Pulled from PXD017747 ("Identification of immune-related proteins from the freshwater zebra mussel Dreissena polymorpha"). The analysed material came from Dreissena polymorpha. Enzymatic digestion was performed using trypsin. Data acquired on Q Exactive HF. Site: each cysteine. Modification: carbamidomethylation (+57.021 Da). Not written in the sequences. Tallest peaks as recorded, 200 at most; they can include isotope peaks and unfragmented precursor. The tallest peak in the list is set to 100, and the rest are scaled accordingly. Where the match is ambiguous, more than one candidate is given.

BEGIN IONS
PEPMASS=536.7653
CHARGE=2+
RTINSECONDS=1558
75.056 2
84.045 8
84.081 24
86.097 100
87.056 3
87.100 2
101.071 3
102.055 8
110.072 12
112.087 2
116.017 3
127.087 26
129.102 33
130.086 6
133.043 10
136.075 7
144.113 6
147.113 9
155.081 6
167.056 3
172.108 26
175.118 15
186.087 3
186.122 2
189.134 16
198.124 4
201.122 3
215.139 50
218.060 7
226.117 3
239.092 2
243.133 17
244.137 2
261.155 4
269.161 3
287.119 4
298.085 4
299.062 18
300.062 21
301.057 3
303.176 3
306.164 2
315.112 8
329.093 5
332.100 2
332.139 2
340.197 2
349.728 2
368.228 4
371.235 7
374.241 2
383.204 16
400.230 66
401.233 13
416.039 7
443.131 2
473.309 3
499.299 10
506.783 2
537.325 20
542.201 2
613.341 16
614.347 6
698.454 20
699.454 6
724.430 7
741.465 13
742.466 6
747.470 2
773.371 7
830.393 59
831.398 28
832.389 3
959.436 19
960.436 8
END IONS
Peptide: IEGCNVPGAR [0.99]
Modified residues: only the fixed ones
Precursor mass error: +2.7 ppm
Explained intensity: 59%
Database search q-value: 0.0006
Protein match: Chitin-binding type-2 domain-containing protein (DPMN_064731, A0A9D4CE42)
Organism: Dreissena polymorpha
Order taken from the database: G8-A9
Ions assigned: 175.118 y1, 303.176 y3, 400.230 y4, 499.299 y5, 613.341 y6, 773.371 y7, 830.393 y8, 959.436 y9, 243.133 b2, 383.204 y4-NH3, 215.139 a2, 127.087 int. PG-CO, 155.081 int. PG, 218.060 int. GC, 226.117 int. PGA, 332.100 int. GCN, 84.045 imm. E-H2O, 86.097 imm. L/I, 87.056 imm. N, 102.055 imm. E, 112.087 imm. R-NH3, 133.043 imm. C(cam), 87.100 imm. L/I isotope, 244.137 b2 isotope, 401.233 y4 isotope, 614.347 y6 isotope, 831.398 y8 isotope, 960.436 y9 isotope